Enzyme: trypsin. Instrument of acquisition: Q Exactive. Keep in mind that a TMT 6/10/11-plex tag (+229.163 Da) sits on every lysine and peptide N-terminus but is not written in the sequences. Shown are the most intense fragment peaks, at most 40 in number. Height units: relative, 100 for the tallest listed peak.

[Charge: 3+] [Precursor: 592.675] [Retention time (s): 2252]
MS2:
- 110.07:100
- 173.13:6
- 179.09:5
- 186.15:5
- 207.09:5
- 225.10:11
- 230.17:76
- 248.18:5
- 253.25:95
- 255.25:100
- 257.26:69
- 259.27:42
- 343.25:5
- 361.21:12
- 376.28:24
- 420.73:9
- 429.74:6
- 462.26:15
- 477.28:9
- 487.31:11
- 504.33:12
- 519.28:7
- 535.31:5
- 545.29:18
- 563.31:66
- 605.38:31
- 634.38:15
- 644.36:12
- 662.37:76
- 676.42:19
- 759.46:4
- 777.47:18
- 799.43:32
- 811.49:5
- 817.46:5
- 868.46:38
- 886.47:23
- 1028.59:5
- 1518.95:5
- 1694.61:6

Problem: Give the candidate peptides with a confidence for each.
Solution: MTTVHSITATQK
Match probability: 99%

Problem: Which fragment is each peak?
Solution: 376.28: y1, 504.33: y2, 605.38: y3, 676.42: y4, 777.47: y5, 361.21: b1, 462.26: b2, 563.31: b3, 662.37: b4, 799.43: b5, 886.47: b6, 487.31: y2-17, 759.46: y5-18, 545.29: b3-18, 644.36: b4-18, 868.46: b6-18, 535.31: a3, 634.38: a4, 207.09: HS-18 internal, 225.10: HS internal, 110.07: imm(H), 230.17: tag ion

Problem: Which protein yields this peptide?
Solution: Glyceraldehyde-3-phosphate dehydrogenase, cytosolic (GAPC1, P34922, Pisum sativum), residues 178 to 189 (other genes whose proteins hold it: 6).

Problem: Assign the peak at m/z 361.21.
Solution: m/z 361.21 is assigned as b1, that is, the first residue (M), charge 1+.

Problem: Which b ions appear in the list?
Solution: b1, b2, b3, b4, b5 and b6.

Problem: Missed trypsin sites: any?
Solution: Count: 0.